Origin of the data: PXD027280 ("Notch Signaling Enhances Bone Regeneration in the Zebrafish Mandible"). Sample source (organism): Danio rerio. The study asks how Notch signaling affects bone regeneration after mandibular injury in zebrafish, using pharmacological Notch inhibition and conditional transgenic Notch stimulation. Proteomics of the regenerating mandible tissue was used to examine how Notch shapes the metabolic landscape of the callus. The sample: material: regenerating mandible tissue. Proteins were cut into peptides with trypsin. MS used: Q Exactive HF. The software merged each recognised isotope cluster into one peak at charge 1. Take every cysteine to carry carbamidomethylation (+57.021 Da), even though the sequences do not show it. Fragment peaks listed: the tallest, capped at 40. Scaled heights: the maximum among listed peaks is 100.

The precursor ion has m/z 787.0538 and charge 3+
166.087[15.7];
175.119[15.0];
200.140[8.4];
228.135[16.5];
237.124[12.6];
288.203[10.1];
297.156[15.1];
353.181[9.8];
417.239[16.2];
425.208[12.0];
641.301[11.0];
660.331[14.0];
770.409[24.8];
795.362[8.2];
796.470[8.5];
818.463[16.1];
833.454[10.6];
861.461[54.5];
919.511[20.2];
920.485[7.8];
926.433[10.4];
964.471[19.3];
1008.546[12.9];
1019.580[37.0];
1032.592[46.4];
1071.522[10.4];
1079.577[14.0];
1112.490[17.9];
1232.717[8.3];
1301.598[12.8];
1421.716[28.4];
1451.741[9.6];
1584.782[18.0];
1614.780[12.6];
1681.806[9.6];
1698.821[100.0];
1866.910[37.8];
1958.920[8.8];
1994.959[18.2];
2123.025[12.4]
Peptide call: LEERPHVPTTFNYNPAQQAF (confidence 0.90)
Chemical formula: C107H155N29O32; Monoisotopic mass: 2358.1393 Da; Precursor mass error: +0.1 ppm; Bonds covered: 8 of 19; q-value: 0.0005; Taxon: Danio rerio
Annotated peaks:
m/z 166.09: y(1)
m/z 237.12: y(2)
m/z 297.16: int. PAQ
m/z 861.46: b(7)
m/z 1421.72: b(12)
m/z 1584.78: b(13)
m/z 1681.81: b(14)-NH3
m/z 1698.82: b(14)
m/z 1866.91: b(16)
m/z 1994.96: b(17)
m/z 2123.03: b(18)